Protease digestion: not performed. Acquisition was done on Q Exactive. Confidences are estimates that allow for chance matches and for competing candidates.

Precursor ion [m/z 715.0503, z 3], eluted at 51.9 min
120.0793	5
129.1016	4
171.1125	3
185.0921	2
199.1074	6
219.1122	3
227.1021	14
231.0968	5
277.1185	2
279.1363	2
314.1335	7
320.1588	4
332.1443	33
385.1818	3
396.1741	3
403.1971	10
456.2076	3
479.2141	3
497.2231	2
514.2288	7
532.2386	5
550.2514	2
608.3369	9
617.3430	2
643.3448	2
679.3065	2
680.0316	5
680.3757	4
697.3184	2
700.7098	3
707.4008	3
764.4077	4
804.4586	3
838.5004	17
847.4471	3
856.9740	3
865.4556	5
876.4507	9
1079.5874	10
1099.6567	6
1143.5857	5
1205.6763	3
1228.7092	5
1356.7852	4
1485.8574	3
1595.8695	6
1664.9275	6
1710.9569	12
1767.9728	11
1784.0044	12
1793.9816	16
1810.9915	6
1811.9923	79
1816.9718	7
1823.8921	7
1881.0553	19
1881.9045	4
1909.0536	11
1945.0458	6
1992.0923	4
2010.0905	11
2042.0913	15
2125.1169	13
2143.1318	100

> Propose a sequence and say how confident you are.
TPQEKEAIERLKALGFPES (confidence 99%)

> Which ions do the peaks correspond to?
y3 = 332.14, y4 = 479.21, y12²⁺ = 680.38, y16 = 1816.97, y17 = 1945.05, y18 = 2042.09, b2 = 199.11, b4 = 456.21, b14²⁺ = 804.46, b15 = 1664.93, b16 = 1811.99, b17 = 1909.05, y3-H2O = 314.13, b16-H2O = 1793.98, a2 = 171.11, a16 = 1784.00, a17 = 1881.06, precursor = 2143.13, F immonium = 120.08

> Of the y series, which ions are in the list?
y3, y4, y12, y16, y17 and y18.